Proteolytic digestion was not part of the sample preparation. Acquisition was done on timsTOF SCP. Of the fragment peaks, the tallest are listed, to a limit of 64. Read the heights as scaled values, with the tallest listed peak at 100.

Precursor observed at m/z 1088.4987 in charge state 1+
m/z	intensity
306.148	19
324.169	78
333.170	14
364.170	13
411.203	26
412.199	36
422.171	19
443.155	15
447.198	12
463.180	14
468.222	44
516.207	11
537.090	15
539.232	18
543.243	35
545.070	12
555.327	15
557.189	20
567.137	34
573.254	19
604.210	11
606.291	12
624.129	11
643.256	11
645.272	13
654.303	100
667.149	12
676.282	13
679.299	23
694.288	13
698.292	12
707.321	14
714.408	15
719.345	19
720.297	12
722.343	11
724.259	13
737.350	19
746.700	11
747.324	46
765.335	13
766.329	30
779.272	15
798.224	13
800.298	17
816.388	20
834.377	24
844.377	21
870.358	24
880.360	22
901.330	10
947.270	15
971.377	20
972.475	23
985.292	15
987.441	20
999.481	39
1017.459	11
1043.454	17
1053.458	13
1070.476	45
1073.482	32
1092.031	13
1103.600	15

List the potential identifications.
AFSEWGSPHA (high, 99%)

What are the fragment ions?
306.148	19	b(3)
324.169	78	y(3)
333.170	14	?
364.170	13	?
411.203	26	y(4)
412.199	36	?
422.171	19	?
443.155	15	?
447.198	12	?
463.180	14	?
468.222	44	y(5)
516.207	11	?
537.090	15	?
539.232	18	?
543.243	35	?
545.070	12	?
555.327	15	?
557.189	20	?
567.137	34	?
573.254	19	?
604.210	11	?
606.291	12	?
624.129	11	?
643.256	11	?
645.272	13	?
654.303	100	y(6)
667.149	12	?
676.282	13	?
679.299	23	?
694.288	13	?
698.292	12	?
707.321	14	?
714.408	15	?
719.345	19	?
720.297	12	?
722.343	11	?
724.259	13	?
737.350	19	?
746.700	11	?
747.324	46	b(7)-H2O
765.335	13	b(7)
766.329	30	?
779.272	15	?
798.224	13	?
800.298	17	?
816.388	20	?
834.377	24	?
844.377	21	b(8)-H2O
870.358	24	?
880.360	22	?
901.330	10	?
947.270	15	?
971.377	20	?
972.475	23	?
985.292	15	?
987.441	20	?
999.481	39	?
1017.459	11	y(9)
1043.454	17	?
1053.458	13	?
1070.476	45	p-H2O
1073.482	32	?
1092.031	13	?
1103.600	15	?

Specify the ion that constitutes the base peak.
The annotation at m/z 654.303 is y(6), which stands for the last 6 residues (WGSPHA), charge 1+.

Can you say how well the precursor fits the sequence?
The error is +17.6 ppm, given a calculated m/z of 1088.4796.

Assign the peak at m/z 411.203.
That's y(4) at m/z 411.203, in other words the last 4 residues (SPHA), charge 1+.